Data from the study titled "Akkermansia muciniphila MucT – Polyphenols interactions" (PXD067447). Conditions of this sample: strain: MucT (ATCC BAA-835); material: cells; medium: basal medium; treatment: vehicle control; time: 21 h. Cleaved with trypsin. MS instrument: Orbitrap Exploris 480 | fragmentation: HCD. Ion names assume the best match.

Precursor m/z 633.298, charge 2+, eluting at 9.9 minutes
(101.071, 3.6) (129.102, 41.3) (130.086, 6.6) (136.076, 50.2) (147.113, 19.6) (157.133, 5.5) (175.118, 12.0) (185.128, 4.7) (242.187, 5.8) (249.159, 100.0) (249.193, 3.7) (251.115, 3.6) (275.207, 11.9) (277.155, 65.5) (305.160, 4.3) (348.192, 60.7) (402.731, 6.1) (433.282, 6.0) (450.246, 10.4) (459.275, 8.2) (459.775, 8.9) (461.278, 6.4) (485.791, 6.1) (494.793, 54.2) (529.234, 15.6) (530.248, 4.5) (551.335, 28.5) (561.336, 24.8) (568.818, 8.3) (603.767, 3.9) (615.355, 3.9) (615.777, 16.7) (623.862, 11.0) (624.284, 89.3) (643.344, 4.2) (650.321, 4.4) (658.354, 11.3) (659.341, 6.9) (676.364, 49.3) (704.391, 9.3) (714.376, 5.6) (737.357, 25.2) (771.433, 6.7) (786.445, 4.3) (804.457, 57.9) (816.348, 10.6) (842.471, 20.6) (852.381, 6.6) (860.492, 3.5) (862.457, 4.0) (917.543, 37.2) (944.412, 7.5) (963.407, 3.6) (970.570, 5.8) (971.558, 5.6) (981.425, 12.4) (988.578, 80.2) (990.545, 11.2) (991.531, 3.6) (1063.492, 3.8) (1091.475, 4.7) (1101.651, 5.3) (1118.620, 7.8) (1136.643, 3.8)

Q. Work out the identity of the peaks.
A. 175.12 is y1 +R | 450.25 is y3 +QF | 650.32 is y5 +AE | 737.36 is y6 +S | 852.38 is y7 +D | 981.43 is y8 +E | 529.23 is b4 | 816.35 is b7 +SAE | 944.41 is b8 +Q | 1091.48 is b9 +F | 305.16 is y2-NH3 | 963.41 is y8-H2O | 101.07 is a1 | 624.28 is p-H2O++

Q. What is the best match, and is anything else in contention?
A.
  QREDSAEQFR (0.99)
Likely co-fragmented peptide: YLALKDGTQKK (2+), giving 147.11 is y1 | 275.21 is y2 | 277.16 is b2 | 348.19 is b3 | 461.28 is b4 | 561.34 is y5 | 676.36 is y6 | 804.46 is y7 | 917.54 is y8 | 988.58 is y9 | 1118.62 is b10